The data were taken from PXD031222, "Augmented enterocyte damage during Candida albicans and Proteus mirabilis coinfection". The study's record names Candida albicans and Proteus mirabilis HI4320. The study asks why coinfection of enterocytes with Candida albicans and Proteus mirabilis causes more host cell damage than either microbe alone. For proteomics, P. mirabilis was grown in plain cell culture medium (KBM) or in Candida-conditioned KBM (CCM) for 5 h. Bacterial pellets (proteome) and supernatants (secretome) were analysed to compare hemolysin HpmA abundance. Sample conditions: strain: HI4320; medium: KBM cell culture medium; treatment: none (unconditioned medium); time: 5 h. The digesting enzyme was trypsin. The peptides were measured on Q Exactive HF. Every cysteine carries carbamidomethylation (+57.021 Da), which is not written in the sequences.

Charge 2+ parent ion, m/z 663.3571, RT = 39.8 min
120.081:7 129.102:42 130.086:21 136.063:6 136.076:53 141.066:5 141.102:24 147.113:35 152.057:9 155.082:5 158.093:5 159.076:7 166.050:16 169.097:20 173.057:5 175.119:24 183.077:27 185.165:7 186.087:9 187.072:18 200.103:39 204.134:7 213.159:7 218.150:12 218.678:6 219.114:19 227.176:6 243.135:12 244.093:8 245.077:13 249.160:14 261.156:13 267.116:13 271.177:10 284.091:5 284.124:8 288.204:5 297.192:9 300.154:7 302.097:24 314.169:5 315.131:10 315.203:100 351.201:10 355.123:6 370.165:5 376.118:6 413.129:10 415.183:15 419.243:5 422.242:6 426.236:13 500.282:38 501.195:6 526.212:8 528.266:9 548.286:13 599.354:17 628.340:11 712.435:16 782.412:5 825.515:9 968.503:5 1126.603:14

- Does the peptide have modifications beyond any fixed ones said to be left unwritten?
  No reportable modification.

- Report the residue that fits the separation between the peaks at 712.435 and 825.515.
  Difference 113.080, in line with leucine or isoleucine (L/I) (residue mass 113.084).

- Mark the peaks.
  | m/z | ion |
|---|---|
| 147.113 | y1 |
| 218.150 | y2 |
| 315.203 | y3 |
| 500.282 | y5 |
| 599.354 | y6 |
| 712.435 | y7 |
| 825.515 | y8 |
| 1126.603 | y11 |
| 200.103 | b2 |
| 315.131 | b3 |
| 501.195 | b5 |
| 129.102 | y1-H2O |
| 130.086 | y1-NH3 |
| 297.192 | y3-H2O |
| 426.236 | y4-NH3 |
| 183.077 | b2-NH3 |
| 355.123 | b4-NH3 |
| 300.154 | internal GEI |
| 302.097 | internal DGE |
| 415.183 | internal DGEI |

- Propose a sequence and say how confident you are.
  AQDGEILVGQPAK
Est. probability: 0.99
Other contenders: none